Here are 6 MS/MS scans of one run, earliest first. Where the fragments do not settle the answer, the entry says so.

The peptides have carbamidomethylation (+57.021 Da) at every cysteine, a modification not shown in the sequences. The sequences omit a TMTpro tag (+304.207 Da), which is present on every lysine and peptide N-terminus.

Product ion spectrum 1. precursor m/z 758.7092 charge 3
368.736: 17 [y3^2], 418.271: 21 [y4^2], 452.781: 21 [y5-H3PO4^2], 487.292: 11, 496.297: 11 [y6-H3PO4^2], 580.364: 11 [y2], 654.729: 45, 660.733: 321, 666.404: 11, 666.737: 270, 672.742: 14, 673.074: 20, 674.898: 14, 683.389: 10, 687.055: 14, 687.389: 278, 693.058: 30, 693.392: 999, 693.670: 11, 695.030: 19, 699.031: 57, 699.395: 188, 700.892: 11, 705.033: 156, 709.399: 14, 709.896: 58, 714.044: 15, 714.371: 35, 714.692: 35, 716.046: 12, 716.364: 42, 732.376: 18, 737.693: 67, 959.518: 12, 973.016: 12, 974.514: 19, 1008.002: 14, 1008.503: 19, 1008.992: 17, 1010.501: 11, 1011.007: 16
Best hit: S[Phospho]NKS[Phospho]SS[Phospho]VREK
Estimated confidence: 55%
Other possibilities: S[Phospho]NKSS[Phospho]S[Phospho]VREK - 10%; SNKS[Phospho]S[Phospho]S[Phospho]VREK - 10%; S[Phospho]NKS[Phospho]S[Phospho]SVREK - 10%
These differ only in where the modification sits.

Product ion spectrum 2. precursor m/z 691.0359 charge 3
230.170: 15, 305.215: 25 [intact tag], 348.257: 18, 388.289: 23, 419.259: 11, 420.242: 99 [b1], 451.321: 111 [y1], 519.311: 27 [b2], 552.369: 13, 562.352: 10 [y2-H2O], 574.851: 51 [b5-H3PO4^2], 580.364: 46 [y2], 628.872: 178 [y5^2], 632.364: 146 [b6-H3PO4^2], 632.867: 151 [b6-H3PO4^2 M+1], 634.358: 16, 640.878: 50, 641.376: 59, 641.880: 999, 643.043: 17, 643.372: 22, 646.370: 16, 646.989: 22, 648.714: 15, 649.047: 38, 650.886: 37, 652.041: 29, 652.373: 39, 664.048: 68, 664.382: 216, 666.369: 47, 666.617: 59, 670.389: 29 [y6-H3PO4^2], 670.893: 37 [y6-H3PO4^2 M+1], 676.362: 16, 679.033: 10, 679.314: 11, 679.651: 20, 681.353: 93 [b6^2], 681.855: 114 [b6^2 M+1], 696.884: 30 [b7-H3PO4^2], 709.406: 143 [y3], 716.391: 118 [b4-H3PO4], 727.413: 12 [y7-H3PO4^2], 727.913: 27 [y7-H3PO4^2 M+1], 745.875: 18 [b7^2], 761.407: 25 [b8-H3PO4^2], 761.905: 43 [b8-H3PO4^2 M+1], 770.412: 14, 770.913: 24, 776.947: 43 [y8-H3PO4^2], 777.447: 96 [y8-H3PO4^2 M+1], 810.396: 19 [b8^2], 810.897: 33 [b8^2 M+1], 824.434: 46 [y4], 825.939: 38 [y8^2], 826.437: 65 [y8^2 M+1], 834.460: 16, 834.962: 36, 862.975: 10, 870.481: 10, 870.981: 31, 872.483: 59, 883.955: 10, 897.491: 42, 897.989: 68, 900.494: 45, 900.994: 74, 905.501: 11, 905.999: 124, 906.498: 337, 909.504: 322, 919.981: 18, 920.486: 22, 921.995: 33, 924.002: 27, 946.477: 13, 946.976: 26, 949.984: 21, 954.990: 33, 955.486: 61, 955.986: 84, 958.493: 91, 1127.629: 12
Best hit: DVNT[Phospho]KDEEK via the M+1 peak
Estimated confidence: 99%

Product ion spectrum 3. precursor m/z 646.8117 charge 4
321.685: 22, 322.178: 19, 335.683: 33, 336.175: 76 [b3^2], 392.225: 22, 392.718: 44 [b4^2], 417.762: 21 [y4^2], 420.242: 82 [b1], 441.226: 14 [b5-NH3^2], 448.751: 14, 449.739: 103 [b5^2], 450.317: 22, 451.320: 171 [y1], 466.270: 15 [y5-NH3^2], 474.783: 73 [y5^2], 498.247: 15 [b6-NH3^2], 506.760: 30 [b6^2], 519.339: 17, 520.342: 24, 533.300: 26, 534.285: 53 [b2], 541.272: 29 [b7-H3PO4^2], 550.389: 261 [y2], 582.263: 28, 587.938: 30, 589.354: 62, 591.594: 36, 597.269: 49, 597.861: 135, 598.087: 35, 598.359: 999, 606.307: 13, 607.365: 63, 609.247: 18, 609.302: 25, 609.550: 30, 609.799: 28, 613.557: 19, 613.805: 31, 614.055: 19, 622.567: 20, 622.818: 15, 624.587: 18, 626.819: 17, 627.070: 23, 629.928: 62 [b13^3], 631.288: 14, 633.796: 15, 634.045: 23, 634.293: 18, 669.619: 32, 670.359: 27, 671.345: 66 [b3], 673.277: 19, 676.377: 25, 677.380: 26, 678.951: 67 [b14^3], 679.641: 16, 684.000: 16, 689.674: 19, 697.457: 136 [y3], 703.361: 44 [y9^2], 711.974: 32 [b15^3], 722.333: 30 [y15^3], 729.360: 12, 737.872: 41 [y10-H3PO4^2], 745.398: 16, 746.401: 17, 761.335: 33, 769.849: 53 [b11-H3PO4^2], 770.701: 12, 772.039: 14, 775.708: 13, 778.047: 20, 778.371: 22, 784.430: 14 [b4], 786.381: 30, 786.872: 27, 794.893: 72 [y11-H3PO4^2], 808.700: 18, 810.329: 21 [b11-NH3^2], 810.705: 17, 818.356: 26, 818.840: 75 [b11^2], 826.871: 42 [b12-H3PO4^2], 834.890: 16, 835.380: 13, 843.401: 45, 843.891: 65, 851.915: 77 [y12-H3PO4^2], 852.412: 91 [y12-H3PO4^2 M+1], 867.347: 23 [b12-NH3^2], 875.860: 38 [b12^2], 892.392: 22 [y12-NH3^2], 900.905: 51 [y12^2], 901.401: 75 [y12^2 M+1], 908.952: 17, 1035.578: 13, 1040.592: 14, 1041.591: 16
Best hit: N[Deamidated]NHLNNS[Phospho]NNNDNHFVK
Estimated confidence: 85%

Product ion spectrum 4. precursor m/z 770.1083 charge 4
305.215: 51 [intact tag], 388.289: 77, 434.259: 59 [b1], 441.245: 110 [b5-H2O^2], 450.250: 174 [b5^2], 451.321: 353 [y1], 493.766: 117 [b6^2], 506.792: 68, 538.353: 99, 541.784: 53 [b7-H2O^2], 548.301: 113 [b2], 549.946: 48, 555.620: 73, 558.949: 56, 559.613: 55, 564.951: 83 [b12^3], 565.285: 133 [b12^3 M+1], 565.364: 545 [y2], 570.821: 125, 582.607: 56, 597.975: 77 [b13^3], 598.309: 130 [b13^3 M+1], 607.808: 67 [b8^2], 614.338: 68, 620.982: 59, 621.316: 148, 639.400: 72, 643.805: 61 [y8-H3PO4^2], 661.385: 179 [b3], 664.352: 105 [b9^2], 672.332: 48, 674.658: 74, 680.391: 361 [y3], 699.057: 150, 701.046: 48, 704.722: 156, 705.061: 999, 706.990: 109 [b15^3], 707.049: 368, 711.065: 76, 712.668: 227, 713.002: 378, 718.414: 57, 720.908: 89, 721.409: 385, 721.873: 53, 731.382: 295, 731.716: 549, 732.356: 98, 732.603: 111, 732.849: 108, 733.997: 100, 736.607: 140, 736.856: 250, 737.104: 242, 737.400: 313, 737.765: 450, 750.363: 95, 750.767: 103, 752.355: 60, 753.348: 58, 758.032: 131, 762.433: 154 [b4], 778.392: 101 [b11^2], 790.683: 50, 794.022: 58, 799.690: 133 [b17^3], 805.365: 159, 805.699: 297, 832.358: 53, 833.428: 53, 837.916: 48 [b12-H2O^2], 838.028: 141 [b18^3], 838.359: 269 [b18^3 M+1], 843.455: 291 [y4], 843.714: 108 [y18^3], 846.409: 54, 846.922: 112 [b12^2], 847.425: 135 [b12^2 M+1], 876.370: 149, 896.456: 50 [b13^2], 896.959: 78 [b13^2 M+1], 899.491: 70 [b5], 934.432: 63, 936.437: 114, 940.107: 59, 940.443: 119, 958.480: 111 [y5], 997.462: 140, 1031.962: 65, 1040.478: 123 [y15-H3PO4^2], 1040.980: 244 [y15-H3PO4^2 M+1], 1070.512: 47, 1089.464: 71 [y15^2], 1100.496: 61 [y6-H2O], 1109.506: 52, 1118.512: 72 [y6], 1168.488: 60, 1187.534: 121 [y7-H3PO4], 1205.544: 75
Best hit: ENITHSNNINNHVS[Phospho]CDYDNK via the M+1 peak
Estimated confidence: 98%

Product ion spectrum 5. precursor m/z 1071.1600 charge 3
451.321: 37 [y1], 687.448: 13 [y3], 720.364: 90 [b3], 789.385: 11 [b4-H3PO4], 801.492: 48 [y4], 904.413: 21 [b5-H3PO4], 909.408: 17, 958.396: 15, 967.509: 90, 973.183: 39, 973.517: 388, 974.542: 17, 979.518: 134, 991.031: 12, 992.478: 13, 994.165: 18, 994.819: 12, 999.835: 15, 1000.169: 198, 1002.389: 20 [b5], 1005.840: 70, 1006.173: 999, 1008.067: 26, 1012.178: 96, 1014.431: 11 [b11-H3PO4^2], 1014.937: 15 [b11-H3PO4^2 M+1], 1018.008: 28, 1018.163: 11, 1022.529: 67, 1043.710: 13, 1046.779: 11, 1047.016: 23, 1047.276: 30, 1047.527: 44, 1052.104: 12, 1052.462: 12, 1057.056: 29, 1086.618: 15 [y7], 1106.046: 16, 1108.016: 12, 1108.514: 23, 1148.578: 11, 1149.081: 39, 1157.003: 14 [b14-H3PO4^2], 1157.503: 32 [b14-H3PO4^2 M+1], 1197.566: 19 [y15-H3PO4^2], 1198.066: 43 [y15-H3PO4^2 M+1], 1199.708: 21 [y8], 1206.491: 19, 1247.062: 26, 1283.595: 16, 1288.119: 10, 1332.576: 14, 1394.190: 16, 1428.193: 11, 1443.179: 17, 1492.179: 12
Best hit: HYDS[Phospho]DKS[Phospho]S[Phospho]EDIIGDNHVK
Estimated confidence: 90%

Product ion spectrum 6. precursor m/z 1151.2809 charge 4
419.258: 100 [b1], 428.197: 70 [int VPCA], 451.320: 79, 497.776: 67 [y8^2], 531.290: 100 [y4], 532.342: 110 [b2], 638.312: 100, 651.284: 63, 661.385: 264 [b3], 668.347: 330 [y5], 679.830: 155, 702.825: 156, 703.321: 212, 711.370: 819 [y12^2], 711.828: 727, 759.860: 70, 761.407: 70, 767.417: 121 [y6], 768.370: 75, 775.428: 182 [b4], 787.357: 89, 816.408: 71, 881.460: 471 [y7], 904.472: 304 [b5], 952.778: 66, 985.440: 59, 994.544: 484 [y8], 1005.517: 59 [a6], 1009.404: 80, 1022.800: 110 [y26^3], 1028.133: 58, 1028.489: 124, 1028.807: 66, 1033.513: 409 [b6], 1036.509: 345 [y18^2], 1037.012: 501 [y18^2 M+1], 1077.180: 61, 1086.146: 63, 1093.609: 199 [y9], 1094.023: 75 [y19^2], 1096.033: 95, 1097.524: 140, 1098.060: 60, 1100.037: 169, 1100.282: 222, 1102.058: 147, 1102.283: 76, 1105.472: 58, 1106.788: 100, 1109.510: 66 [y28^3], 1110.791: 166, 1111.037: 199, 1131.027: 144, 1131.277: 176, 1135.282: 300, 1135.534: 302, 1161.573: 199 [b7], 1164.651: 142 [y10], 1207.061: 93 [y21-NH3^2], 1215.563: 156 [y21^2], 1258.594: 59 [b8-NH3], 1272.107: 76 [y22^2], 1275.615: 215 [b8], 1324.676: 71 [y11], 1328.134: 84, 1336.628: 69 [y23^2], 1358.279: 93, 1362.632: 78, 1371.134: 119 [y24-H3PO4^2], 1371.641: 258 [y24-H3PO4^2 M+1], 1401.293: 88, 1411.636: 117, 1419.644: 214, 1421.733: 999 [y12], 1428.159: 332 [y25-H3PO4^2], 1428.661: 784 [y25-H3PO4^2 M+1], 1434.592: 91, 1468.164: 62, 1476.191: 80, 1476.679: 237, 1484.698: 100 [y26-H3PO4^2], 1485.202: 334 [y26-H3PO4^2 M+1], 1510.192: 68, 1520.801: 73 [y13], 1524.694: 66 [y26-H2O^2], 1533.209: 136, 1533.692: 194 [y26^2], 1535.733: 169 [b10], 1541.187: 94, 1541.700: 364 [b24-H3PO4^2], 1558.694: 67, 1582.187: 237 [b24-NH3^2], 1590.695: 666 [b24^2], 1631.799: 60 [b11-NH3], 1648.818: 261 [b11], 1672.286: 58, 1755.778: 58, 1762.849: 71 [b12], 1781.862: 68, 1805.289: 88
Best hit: NIENEEQNM[Oxidation]LINS[Phospho]EIENDGNHNEVPCAVINVHENIR via the M+1 peak
Estimated confidence: 98%

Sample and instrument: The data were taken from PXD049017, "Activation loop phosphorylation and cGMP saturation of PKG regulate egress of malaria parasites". The sample analysed here came from Plasmodium falciparum 3D7. Recorded for this sample: strain: 3D7; material: schizonts; treatment: compound 2 for 2 h then washout for 15 min; extract: phosphopeptides (SMOAC TiO2 and Fe-NTA), high pH reversed-phase fraction; tmt mix: PKG-GFP control, pkg T695A and pkg T695E lines (rapamycin treated), 3 biological x 2 technical replicates; fraction: 4. The proteins had been digested by trypsin. Fragment spectra were generated by CID and measured on Orbitrap Eclipse.